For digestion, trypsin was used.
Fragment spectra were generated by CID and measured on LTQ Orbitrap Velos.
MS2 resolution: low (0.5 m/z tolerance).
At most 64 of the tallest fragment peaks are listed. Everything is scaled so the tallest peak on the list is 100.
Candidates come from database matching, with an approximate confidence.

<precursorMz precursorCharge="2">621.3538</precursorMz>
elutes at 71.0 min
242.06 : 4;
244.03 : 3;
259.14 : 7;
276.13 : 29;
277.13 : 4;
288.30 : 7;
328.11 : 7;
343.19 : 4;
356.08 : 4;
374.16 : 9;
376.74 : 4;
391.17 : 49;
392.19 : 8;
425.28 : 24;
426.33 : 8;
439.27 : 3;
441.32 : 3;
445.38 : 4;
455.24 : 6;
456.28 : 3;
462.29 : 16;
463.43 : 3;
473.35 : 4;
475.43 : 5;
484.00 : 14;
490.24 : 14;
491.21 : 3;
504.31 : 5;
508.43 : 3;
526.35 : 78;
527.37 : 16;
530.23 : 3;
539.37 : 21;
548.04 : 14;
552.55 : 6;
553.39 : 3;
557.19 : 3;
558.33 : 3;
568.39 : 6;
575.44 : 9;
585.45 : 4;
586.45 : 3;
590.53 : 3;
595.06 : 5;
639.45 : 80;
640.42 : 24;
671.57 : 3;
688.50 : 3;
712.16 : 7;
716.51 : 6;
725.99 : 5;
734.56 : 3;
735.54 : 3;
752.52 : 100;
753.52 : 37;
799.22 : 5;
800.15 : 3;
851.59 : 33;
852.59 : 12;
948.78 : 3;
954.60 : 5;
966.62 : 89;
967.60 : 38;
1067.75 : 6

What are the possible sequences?
FQDVLLTHLR - 99%

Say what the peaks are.
752.52 y6; 966.62 y8; 639.45 y5; 526.35 y4; 391.17 b3; 967.60 y8 13C; 753.52 y6 13C; 851.59 y7; 276.13 b2; 640.42 y5 13C; 425.28 y3; 462.29 a4; 527.37 y4 13C; 490.24 b4; 548.04 y9 2+; 484.00 y8 2+; 852.59 y7 13C; 575.44 a5; 374.16 b3-NH3; 392.19 b3 13C; 259.14 b2-NH3; 288.30 y2; 1067.75 b9; 716.51 b6; 954.60 b8; 376.74 y6 2+; 473.35 b4-NH3; 508.43 y4-H2O; 491.21 b4 13C; 734.56 y6-H2O

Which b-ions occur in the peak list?
b2, b3, b4, b6, b8 and b9.

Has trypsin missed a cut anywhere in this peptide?
None present.

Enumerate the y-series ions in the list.
y2, y3, y4, y5, y6, y7, y8 and y9.